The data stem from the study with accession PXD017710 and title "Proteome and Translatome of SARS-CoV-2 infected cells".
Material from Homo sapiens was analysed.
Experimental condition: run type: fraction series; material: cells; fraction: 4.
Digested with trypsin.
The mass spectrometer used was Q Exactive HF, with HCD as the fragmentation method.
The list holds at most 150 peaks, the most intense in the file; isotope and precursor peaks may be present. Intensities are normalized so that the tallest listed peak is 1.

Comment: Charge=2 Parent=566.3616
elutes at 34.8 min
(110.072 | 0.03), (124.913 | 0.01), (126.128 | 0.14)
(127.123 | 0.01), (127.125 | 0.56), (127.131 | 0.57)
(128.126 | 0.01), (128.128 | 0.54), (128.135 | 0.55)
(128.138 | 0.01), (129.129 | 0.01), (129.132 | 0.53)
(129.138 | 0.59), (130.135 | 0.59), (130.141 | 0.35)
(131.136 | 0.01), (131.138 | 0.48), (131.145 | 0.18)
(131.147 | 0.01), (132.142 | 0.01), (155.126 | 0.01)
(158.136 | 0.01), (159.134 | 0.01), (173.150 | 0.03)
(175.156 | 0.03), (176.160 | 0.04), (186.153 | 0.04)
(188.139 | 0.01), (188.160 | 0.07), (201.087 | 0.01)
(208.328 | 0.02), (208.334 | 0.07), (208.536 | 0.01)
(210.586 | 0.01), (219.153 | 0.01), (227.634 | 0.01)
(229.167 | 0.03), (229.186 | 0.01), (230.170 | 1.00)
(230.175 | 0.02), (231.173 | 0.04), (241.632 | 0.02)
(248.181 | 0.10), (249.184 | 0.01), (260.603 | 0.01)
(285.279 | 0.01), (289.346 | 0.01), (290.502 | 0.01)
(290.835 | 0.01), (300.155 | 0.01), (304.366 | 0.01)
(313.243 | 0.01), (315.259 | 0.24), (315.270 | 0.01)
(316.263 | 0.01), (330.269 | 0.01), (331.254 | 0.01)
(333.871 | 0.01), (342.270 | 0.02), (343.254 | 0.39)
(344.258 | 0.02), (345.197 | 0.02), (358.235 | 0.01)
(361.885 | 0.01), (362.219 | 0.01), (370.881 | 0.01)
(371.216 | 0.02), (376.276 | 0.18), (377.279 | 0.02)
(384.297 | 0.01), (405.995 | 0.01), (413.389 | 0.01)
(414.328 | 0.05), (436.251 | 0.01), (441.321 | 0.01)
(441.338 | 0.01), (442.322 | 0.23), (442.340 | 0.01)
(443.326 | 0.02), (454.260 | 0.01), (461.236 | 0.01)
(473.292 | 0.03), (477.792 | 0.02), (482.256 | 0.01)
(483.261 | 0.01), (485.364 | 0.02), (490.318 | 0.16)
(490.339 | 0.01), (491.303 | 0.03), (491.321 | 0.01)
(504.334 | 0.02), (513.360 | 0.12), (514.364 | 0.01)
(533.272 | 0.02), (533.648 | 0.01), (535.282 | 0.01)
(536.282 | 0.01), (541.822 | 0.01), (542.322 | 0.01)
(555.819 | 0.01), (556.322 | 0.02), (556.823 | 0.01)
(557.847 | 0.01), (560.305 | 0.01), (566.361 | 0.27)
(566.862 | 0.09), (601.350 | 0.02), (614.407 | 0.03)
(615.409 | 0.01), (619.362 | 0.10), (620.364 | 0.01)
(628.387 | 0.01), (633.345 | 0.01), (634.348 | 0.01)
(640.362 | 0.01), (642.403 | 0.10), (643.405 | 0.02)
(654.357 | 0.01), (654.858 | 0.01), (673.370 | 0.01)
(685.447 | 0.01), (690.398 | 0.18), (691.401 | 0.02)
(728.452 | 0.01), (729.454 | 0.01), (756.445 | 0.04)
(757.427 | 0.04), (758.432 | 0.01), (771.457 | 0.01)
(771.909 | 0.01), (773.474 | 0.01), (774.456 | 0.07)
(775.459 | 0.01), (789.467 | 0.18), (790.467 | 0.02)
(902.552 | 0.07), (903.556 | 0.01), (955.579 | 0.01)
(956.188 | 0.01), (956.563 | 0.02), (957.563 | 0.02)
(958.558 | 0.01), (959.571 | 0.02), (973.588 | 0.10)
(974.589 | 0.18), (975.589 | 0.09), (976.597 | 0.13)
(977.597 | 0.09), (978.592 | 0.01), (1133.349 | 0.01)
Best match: [+229.1629]-IVAEGGK[+229.1629]
P(correct): 70%
Measured neutral mass: 1130.709 Da
Peak assignments: 376.276 [y1+]; 490.318 [y3+]; 619.362 [y4+]; 690.398 [y5+]; 789.467 [y6+]; 343.254 [b1+]; 442.322 [b2+]; 513.360 [b3+]; 642.403 [b4+]; 756.445 [b6+]; 473.292 [y3-NH3+]; 601.350 [y4-H2O+]; 673.370 [y5-NH3+]; 771.457 [y6-H2O+]; 315.259 [a1+]; 414.328 [a2+]; 485.364 [a3+]; 614.407 [a4+]; 728.452 [a6+]; 557.847 [precursor-NH3++]; 566.361 [precursor++]; 201.087 [AE internal]; 300.155 [VAE internal]; 230.170 [cleaved tag]; 126.128 [tag reporter]; 127.123 [tag reporter]; 127.125 [tag reporter]; 127.131 [tag reporter]; 128.126 [tag reporter]; 128.128 [tag reporter]; 128.135 [tag reporter]; 128.138 [tag reporter]; 129.129 [tag reporter]; 129.132 [tag reporter]; 129.138 [tag reporter]; 130.135 [tag reporter]; 130.141 [tag reporter]; 131.136 [tag reporter]; 131.138 [tag reporter]; 131.145 [tag reporter]; 131.147 [tag reporter]; 132.142 [tag reporter 13C]; 231.173 [cleaved tag 13C]; 316.263 [a1+ 13C]; 344.258 [b1+ 13C]; 377.279 [y1+ 13C]; 443.326 [b2+ 13C]; 491.321 [y3+ 13C]; 514.364 [b3+ 13C]; 566.862 [precursor++ 13C]; 615.409 [a4+ 13C]; 620.364 [y4+ 13C]; 643.405 [b4+ 13C]; 691.401 [y5+ 13C]; 729.454 [a6+ 13C]; 790.467 [y6+ 13C]